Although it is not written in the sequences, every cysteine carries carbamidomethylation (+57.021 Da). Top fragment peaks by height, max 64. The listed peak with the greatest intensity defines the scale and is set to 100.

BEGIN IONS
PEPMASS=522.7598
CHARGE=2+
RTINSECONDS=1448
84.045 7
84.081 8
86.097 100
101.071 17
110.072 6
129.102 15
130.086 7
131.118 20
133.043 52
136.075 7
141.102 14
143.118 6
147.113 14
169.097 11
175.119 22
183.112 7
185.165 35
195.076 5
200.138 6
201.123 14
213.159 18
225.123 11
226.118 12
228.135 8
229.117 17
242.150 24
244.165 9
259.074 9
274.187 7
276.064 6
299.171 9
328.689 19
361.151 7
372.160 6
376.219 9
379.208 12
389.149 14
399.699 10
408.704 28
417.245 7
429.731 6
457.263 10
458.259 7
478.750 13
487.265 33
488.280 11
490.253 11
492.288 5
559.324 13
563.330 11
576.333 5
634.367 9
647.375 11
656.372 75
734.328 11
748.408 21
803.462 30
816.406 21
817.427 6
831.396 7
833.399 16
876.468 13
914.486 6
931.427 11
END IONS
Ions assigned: immonium L/I (86.097); y6 (656.372); immonium C(cam) (133.043); y7++ (408.704); y1 (175.119); y7 (816.406); y6++ (328.689); b2 (229.117); a2 (201.123); b3 (389.149); y5 (559.324); y8 (931.427); y4 (488.280); y7-H2O++ (399.699); immonium E-H2O (84.045); y3 (417.245); a3 (361.151)
Best candidate: LDCPAALER - firm, 99%
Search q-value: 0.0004; Protein's organism: Psylliodes chrysocephalus; Neutral mass: 1043.505 Da; Stretches of unproven order: L7-E8
Probably co-isolated: APQNAAIGFR [z=2] - b2 (169.097); y3 (379.208); y4 (492.288); y5 (563.330); y6 (634.367); y7 (748.408); y8 (876.468)

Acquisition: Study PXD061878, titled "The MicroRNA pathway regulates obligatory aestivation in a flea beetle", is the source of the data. Sample from Psylliodes chrysocephalus. The sample: material: whole body, adult females (pool of 4). Enzyme: trypsin. Tandem mass spectra were obtained on Q Exactive by means of HCD fragmentation.